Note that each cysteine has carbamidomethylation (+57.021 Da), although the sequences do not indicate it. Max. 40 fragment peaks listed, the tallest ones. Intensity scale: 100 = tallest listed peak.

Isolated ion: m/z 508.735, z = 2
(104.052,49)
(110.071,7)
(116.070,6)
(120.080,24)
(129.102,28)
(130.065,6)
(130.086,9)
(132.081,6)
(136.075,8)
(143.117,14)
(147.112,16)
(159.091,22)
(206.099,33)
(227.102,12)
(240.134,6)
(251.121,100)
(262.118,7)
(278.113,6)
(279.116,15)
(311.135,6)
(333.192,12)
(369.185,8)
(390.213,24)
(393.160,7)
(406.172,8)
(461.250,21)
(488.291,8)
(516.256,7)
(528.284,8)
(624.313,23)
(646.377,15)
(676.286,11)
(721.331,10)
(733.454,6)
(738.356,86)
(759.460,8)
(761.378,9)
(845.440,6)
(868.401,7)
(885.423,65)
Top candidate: MFNYAGWK
Conf.: confident, 99%
PTMs: none; Elemental formula: C49H65N11O11S; Calculated monoisotopic mass: 1015.4586 Da; Bonds covered: 7 of 7; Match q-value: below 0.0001; Measured neutral mass: 1015.455 Da; Residues the ladder does not order: none
Annotation:
- 147.112: y1
- 333.192: y2
- 390.213: y3
- 461.250: y4
- 624.313: y5
- 738.356: y6
- 885.423: y7
- 279.116: b2
- 393.160: b3
- 129.102: y1-H2O
- 130.086: y1-NH3
- 721.331: y6-NH3
- 868.401: y7-NH3
- 251.121: a2
- 262.118: int(FN)
- 278.113: int(NY)
- 406.172: int(NYAG)
- 104.052: immonium M
- 120.080: immonium F
- 136.075: immonium Y
- 159.091: immonium W

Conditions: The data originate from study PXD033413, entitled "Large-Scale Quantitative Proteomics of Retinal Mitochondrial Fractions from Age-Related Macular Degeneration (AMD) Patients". The sample was prepared from Homo sapiens. Sample details: material: retinal pigment epithelium, organelle-enriched fraction; clinical group: no AMD (Minnesota Grading System stage 1). The protease used was trypsin. Spectra were acquired on Orbitrap Fusion Lumos.